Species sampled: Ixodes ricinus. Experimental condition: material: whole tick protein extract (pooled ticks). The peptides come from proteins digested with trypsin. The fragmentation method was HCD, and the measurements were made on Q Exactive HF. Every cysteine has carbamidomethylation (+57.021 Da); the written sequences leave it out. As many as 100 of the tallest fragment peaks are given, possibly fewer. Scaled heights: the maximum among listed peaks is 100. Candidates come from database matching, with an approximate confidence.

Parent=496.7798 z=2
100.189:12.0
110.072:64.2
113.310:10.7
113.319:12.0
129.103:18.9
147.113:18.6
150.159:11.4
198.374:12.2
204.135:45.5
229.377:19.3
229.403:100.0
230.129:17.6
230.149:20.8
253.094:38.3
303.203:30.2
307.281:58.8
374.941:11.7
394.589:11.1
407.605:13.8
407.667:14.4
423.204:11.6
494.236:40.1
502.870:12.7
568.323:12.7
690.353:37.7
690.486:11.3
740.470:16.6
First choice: HDLGAPVVGK
Posterior probability: 99%
Molecular formula: C44H73N13O13; Theoretical neutral mass: 991.5451 Da; Mass error: -0.0 ppm; Bond coverage: 6 of 9; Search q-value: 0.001
Annotation: 147.113 (y1), 204.135 (y2), 303.203 (y3), 740.470 (y8), 253.094 (b2), 423.204 (b4), 494.236 (b5), 690.353 (b7), 129.103 (y1-H2O), 110.072 (Imm-H)